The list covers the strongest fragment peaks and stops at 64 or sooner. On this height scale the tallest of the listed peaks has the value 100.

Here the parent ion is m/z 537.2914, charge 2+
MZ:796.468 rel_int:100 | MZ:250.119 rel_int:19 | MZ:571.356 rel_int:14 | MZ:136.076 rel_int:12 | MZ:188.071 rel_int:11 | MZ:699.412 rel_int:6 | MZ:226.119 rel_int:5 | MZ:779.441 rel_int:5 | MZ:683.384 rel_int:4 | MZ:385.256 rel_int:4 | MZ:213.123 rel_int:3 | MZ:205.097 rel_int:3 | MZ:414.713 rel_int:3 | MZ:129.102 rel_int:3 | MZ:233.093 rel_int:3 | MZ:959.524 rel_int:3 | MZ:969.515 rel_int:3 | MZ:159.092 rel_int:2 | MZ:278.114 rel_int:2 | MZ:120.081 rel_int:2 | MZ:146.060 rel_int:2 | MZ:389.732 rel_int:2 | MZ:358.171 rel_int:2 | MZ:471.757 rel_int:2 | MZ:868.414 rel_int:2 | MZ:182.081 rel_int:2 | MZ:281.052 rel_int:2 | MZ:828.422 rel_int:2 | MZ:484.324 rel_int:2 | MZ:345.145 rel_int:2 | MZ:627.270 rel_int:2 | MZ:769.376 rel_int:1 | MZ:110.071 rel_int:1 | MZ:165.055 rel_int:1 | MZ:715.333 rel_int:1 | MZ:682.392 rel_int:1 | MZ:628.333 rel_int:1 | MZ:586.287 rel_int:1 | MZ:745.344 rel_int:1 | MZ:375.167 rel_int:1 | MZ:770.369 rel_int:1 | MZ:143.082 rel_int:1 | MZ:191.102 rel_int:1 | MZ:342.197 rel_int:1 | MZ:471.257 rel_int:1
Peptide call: NYPQSVPRL, probability 99%
Modified residues: none
Molecular formula: C48H76N14O14
Theoretical neutral mass: 1072.5665 Da
Precursor error: +1.6 ppm
Explained intensity: 73%
Bond coverage: 6 of 8
Taxon: Homo sapiens
Labelled peaks: 136.08 [immonium Y], 226.12 [PQ internal], 250.12 [a2], 278.11 [b2], 375.17 [b3], 385.26 [y3], 389.73 [y7-H2O²⁺], 471.76 [y8-NH3²⁺], 484.32 [y4], 571.36 [y5], 682.39 [y6-NH3], 699.41 [y6], 779.44 [y7-NH3], 796.47 [y7], 959.52 [y8]

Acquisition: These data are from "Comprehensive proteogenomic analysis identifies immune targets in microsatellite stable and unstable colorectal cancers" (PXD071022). Organism: Homo sapiens. Conditions of this sample: material: primary tumor tissue (colon); clinical group: colorectal adenocarcinoma; extract: HLA class I peptides (W6/32 immunoprecipitation). Note that the peptides were measured with no protease digestion. Instrument of acquisition: Orbitrap Ascend.